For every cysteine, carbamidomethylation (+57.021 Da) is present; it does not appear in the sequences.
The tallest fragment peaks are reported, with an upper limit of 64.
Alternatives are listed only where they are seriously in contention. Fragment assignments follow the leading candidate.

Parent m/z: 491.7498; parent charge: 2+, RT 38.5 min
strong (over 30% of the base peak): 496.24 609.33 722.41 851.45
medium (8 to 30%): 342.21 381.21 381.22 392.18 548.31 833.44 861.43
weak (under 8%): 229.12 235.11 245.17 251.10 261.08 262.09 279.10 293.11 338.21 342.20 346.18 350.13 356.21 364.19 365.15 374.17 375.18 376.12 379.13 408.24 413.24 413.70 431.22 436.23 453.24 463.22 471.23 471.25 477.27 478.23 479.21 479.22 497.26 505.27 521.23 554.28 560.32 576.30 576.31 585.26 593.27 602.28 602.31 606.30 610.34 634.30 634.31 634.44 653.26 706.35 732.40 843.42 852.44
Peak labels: {"381.22": "y3", "496.24": "y4", "609.33": "y5", "722.41": "y6", "851.45": "y7", "374.17": "b3", "602.28": "b5", "364.19": "y3-NH3", "478.23": "y4-H2O", "479.21": "y4-NH3", "833.44": "y7-H2O", "346.18": "a3", "229.12": "internal LD", "251.10": "internal DY-CO", "279.10": "internal DY", "342.21": "internal LLD", "350.13": "internal DYA", "392.18": "internal LDY", "463.22": "internal LDYA", "505.27": "internal LLDY"}
Peptide: MELLDYAK
Match confidence: confident, 99%
Runners-up: none
Chemical formula: C44H71N9O14S | Monoisotopic mass: 981.4841 Da | Precursor mass error: +0.9 ppm | Intensity explained: 72% | Bonds covered: 5 of 7 | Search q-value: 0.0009 | Organism: Chryseobacterium nematophagum | Observed mass: 981.485 Da | Order not fixed by the main ion series: Y6-K8

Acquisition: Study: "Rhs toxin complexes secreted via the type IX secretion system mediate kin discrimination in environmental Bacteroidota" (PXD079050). Sample species: Chryseobacterium nematophagum. Sample details: material: culture supernatant (secreted proteins); genotype: wild type; time: overnight culture; extract: TCA precipitation. Protease: trypsin. Acquisition was done on timsTOF HT.